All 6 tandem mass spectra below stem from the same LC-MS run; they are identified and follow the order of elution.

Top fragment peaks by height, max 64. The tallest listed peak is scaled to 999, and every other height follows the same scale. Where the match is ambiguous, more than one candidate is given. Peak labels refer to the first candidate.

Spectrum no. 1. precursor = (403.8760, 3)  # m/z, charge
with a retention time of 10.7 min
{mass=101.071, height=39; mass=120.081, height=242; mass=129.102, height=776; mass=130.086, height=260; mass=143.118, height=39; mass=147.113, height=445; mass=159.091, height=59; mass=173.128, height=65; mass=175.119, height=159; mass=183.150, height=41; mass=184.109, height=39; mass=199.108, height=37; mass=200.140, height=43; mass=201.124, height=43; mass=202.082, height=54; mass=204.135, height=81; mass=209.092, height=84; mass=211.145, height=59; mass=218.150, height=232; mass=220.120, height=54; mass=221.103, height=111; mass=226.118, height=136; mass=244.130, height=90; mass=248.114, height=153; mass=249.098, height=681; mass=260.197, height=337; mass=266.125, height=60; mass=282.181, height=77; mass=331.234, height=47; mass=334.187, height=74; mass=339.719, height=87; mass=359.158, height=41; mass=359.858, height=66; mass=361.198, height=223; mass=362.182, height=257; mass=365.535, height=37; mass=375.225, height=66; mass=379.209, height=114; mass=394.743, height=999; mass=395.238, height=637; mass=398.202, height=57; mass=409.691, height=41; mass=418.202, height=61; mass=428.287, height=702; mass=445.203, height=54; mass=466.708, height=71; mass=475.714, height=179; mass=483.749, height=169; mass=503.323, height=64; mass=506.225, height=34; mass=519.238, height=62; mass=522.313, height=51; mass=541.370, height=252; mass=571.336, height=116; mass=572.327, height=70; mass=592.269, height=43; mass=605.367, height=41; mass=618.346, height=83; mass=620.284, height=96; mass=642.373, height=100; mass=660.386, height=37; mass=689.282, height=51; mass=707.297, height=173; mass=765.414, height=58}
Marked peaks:
Imm-F 120.08
y_1-H2O+ 129.10
y_1-NH3+ 130.09
y_1+ 147.11
b_2-H2O+ 226.12
b_2+ 244.13
y_2+ 260.20
internal DKD 359.16
y_9+++ 365.54
y_3+ 375.23
precursor-NH3+++ 398.20
b_7-NH3++ 409.69
b_7++ 418.20
b_4+ 445.20
b_8-H2O++ 466.71
b_8++ 475.71
y_8++ 483.75
y_4+ 503.32
internal FDKD 506.23
b_5+ 592.27
y_5+ 618.35
b_6-H2O+ 689.28
b_6+ 707.30
y_6+ 765.41
Assignment: DKSNFDKDLK (confidence 0.99)
Chemical formula: C52H84N14O19; Intensity explained: 36%
Likely co-fragmented peptide: QHIPLAK/2 at m/z 403.75, with y_2+ 218.15, b_2+ 266.13, y_3+ 331.23, b_3+ 379.21, y_4+ 428.29, y_5+ 541.37, b_6+ 660.39

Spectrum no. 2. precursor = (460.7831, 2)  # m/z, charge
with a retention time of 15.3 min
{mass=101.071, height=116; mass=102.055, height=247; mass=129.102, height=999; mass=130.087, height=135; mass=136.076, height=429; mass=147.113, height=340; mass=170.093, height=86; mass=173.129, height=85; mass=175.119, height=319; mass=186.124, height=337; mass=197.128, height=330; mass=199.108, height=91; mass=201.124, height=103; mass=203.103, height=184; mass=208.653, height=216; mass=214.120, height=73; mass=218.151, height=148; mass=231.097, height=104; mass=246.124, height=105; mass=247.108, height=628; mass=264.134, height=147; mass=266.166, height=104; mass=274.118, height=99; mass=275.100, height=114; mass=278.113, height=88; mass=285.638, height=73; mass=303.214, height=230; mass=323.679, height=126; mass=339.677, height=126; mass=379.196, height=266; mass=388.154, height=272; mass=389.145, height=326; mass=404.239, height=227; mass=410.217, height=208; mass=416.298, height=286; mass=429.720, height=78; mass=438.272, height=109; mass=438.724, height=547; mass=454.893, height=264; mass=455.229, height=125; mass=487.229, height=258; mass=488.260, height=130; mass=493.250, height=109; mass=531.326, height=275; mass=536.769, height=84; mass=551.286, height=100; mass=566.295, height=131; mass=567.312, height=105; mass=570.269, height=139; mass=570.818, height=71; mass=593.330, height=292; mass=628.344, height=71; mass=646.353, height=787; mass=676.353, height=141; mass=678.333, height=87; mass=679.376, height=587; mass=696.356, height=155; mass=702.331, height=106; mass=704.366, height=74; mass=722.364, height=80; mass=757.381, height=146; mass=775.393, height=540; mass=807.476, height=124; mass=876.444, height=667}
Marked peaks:
y_1-H2O+ 129.10
y_1-NH3+ 130.09
Imm-Y 136.08
y_1+ 147.11
y_2-NH3+ 201.12
y_2+ 218.15
y_7++ 404.24
y_5+ 566.30
y_6+ 679.38
y_7+ 807.48
Assignment: LKLNYAAK (confidence 0.99)
Chemical formula: C43H73N11O11; Intensity explained: 23%
Likely co-fragmented peptide: QYNVTEDDIKR/3 at m/z 460.90, with y_1+ 175.12, y_2+ 303.21, y_3+ 416.30, y_4+ 531.33, y_5+ 646.35, y_6+ 775.39, y_7+ 876.44

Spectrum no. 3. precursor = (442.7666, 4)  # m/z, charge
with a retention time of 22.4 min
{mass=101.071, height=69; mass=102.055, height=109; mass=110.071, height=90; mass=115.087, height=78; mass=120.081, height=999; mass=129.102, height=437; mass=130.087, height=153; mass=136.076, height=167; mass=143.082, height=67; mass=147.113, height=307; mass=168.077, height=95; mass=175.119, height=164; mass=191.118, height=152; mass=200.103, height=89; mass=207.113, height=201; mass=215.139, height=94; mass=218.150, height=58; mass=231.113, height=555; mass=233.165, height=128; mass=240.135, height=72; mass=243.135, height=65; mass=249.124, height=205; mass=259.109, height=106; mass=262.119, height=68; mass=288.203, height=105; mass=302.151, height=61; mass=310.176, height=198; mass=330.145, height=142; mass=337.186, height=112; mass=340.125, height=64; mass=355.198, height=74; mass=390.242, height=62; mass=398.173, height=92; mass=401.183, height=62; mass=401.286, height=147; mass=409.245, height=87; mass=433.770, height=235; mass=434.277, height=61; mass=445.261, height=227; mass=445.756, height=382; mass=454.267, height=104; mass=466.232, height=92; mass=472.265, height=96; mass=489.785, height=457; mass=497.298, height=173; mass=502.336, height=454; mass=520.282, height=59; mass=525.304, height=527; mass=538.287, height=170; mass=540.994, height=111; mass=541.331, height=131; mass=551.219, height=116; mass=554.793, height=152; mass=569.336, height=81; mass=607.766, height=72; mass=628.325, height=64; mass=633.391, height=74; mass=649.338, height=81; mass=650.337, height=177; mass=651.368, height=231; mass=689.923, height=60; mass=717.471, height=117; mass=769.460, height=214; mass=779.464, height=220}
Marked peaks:
Imm-E 102.06
Imm-H 110.07
Imm-F 120.08
y_1-H2O+ 129.10
y_1-NH3+ 130.09
y_1+ 147.11
y_2+ 218.15
a_2+ 233.17
y_9-NH3++ 525.30
y_14+++ 540.99
y_14+++ isotope 541.33
y_10++ 569.34
y_12++ 689.92
Assignment: FLELKAEHEKVIIAK (confidence 0.90)
Chemical formula: C83H138N20O22; Intensity explained: 30%
Likely co-fragmented peptide: EFAAQKIEVYK/3 at m/z 442.58, with y_2+ 310.18, y_3+ 409.25, y_4+ 538.29, y_5+ 651.37, y_6+ 779.46

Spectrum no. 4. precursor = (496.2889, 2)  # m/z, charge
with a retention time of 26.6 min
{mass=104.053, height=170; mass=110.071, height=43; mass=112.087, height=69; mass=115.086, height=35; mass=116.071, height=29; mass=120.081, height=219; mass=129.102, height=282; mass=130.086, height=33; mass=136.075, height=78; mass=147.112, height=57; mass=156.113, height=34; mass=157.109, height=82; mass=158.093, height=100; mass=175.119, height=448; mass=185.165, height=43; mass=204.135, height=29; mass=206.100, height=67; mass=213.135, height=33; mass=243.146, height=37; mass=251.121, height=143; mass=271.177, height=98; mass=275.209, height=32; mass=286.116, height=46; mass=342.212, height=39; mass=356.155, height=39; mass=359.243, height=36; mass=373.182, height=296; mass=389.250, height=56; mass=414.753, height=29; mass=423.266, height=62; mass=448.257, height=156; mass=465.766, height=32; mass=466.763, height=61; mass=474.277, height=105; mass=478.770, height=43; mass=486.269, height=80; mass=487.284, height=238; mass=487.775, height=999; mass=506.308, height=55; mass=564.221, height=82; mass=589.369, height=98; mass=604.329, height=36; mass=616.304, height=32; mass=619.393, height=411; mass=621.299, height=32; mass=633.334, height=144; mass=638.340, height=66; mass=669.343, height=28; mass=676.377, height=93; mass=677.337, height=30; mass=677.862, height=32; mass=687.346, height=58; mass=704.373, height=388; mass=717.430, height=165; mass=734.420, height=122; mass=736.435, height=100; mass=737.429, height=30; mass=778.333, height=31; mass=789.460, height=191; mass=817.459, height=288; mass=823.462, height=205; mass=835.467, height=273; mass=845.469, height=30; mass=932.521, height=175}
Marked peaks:
Imm-R-NH3 112.09
Imm-F 120.08
y_1-H2O+ 157.11
y_1-NH3+ 158.09
y_1+ 175.12
y_2-NH3+ 271.18
y_3-NH3+ 342.21
b_3-NH3+ 356.16
y_3+ 359.24
b_3+ 373.18
b_4+ 486.27
precursor-H2O++ 487.28
precursor-NH3++ 487.78
y_4+ 506.31
b_5-NH3+ 616.30
y_5+ 619.39
b_5+ 633.33
a_6+ 676.38
b_6-NH3+ 687.35
b_6+ 704.37
y_6+ 734.42
a_7+ 789.46
b_7+ 817.46
y_7+ 835.47
Assignment: RTDLFALR (confidence 0.99)
Chemical formula: C44H74N14O12; Intensity explained: 63%

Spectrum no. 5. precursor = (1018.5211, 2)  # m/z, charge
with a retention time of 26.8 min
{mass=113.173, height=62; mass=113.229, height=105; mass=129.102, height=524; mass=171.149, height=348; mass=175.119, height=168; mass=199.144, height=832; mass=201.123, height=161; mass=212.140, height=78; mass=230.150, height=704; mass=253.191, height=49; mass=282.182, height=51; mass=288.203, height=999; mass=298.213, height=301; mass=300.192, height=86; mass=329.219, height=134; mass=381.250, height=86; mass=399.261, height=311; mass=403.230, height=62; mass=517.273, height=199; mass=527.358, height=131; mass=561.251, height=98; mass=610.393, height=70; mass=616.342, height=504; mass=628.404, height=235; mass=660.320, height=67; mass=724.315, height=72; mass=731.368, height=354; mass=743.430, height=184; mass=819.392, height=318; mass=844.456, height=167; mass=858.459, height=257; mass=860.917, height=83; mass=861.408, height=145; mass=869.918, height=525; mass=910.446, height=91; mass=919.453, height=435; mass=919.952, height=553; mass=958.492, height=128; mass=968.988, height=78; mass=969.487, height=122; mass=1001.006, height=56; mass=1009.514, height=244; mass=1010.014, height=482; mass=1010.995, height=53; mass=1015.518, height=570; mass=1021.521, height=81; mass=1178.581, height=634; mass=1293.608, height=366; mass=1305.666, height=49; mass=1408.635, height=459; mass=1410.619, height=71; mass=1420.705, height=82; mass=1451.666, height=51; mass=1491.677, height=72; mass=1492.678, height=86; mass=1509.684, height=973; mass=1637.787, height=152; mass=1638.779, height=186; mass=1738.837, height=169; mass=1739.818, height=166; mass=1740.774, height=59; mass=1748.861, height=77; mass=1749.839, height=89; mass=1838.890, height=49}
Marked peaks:
a_2+ 171.15
y_1+ 175.12
b_2+ 199.14
internal VT 201.12
internal TK-H2O 212.14
internal TK 230.15
internal VVT-H2O 282.18
y_2+ 288.20
b_3+ 298.21
internal VVT 300.19
internal VTK 329.22
b_4-H2O+ 381.25
b_4+ 399.26
y_3+ 403.23
y_4+ 517.27
b_5+ 527.36
b_6-H2O+ 610.39
y_5+ 616.34
b_6+ 628.40
y_6+ 731.37
b_7+ 743.43
y_14++ 819.39
y_7+ 844.46
b_8+ 858.46
y_15-H2O++ 860.92
y_15-NH3++ 861.41
y_15++ 869.92
y_16-H2O++ 910.45
y_16++ 919.45
y_16++ isotope 919.95
y_8+ 958.49
y_17++ 968.99
y_17++ isotope 969.49
precursor-H2O++ 1009.51
precursor-NH3++ 1010.01
y_9+ 1015.52
b_9+ 1021.52
y_10+ 1178.58
y_11+ 1293.61
b_12+ 1305.67
y_12+ 1408.64
b_13+ 1420.71
y_13-H2O+ 1491.68
y_13-H2O+ isotope 1492.68
y_13+ 1509.68
y_14+ 1637.79
y_14+ isotope 1638.78
y_15+ 1738.84
Assignment: VVVTKTDDYGNIDVNDLR (confidence 0.99)
Chemical formula: C87H142N24O32; Intensity explained: 89%

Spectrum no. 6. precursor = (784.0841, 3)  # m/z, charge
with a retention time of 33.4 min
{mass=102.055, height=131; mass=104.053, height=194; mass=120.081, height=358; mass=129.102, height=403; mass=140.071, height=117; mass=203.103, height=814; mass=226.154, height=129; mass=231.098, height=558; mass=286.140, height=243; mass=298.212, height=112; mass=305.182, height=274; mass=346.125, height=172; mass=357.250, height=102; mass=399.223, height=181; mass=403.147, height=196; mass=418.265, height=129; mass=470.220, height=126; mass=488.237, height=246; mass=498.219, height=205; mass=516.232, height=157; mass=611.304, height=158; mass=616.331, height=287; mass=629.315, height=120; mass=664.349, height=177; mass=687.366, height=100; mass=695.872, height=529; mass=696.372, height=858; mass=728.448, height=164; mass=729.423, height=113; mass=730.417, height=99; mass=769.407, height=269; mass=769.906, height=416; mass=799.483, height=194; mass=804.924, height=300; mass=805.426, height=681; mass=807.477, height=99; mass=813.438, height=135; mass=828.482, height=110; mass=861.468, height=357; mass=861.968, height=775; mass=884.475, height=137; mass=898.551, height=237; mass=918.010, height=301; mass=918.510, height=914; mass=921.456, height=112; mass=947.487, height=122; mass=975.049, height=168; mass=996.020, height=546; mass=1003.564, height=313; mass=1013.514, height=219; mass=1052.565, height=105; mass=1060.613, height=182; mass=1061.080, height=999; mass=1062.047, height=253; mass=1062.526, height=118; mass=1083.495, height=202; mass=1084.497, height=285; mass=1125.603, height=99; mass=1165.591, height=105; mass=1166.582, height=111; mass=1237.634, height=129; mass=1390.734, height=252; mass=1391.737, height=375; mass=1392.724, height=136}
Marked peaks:
Imm-E 102.06
Imm-F 120.08
y_1-H2O+ 129.10
a_2+ 203.10
b_2+ 231.10
internal DGL 286.14
internal LIA 298.21
y_3+ 305.18
b_3+ 346.13
internal DGLL 399.22
b_4+ 403.15
y_4+ 418.27
a_5+ 488.24
b_5-H2O+ 498.22
b_5+ 516.23
b_6-H2O+ 611.30
b_6+ 629.32
y_12++ 695.87
y_12++ isotope 696.37
y_13++ 769.41
y_13++ isotope 769.91
y_14++ 804.92
y_7+ 807.48
b_8+ 813.44
y_15++ 861.47
y_16++ 918.01
y_10+ 1165.59
y_12+ 1390.73
y_12+ isotope 1391.74
Assignment: TEDGLLIAFPKDQDFNKITGK (confidence 0.99)
Chemical formula: C106H168N26O34; Intensity explained: 49%

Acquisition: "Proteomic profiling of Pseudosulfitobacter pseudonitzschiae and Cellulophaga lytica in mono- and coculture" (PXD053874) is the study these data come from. The study covers Cellulophaga lytica and Pseudosulfitobacter pseudonitzschiae. The study examines how coculture on agar affects the proteomes of the marine bacteria Pseudosulfitobacter pseudonitzschiae SW and Cellulophaga lytica PlyA2, which interact through microbial hitchhiking. Monocultures of each strain and cocultures were grown on rich marine agar, with four biological replicate plates per condition, and analysed by label-free shotgun proteomics. Cells harvested from RMAR agar plates, lysed in SDS/DTT buffer by sonication, digested using protein aggregation capture on microparticles; nano-LC (nLC1000) Orbitrap Exploris 480 data-dependent MS/MS, label-free quantification with MaxQuant. The sample: material: cells from agar colonies; medium: RMAR agar (1.2% agar). Proteins were digested with trypsin. The spectra come from Orbitrap Exploris 480, and fragmentation was by HCD.